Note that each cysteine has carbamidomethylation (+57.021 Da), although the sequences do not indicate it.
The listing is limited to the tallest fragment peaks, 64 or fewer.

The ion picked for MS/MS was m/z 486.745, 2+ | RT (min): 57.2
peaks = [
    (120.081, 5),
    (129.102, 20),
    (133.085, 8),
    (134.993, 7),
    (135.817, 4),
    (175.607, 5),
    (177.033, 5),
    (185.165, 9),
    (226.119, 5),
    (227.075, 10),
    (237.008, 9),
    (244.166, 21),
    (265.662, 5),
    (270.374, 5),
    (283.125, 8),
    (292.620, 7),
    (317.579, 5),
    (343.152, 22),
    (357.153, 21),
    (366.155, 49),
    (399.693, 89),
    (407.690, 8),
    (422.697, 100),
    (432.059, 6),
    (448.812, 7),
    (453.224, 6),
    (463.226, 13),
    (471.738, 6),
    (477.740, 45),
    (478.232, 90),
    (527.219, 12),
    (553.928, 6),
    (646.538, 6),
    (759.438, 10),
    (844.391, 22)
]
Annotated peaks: 244.166 (y2 +PK), 129.102 (y1-H2O), 477.740 (precursor-H2O²⁺), 478.232 (precursor-NH3²⁺)
Top candidate: Q(+0.98)PTCQIPK
Confidence: 30%
Competing matches: QPTCQ(+0.98)IPK, probability 30%; anything else, probability 40%
Precursor neutral mass: 971.475 Da

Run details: Source species: Homo sapiens. Sample details: strain: HEK293; material: cells; method: affinity purification LC-MS/MS, Q Exactive. Precursor fragmentation: HCD.